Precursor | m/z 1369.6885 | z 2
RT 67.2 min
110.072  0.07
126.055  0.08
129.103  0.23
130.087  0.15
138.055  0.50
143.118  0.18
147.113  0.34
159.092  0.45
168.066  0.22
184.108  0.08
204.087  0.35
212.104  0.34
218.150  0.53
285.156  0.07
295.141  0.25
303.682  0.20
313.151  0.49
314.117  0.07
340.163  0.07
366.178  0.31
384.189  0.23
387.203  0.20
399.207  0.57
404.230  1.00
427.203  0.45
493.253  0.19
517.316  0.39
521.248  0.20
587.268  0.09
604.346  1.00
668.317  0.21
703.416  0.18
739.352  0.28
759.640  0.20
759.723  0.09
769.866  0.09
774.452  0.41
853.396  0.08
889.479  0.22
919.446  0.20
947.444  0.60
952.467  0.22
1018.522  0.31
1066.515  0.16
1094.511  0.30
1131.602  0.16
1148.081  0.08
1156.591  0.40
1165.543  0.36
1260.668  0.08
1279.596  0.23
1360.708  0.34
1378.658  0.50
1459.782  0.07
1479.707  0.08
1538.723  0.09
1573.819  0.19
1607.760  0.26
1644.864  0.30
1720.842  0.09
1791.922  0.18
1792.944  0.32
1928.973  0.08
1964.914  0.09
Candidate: VFTPEEAVNFILSC[+57.0215]LEDEKIQTR
Confidence: very likely, 90%
Mods: carbamidomethylation on C14; Formula: C121H192N30O40S; Calculated mass: 2737.3633 Da; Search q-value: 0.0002; Organism: Homo sapiens; Precursor neutral mass: 2737.362 Da; Residues whose order the peaks leave open: V1-L12, S13-C14, E18-K19, Q21-R23
Explained peaks:
285.16 → internal-AVN
387.20 → y3-NH3+
404.23 → y3+
517.32 → y4+
774.45 → y6+
889.48 → y7+
1018.52 → y8+
1131.60 → y9+
1360.71 → b12+
1378.66 → y11+
1607.76 → b14+
1720.84 → b15+
1964.91 → b17+

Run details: Conditions of this sample: material: SDS-PAGE gel band of immunoprecipitate; treatment: immunoprecipitation with monoclonal antibody; extract: antibody pull-down, in-gel digest. The proteins had been digested by trypsin. Fragmentation = HCD.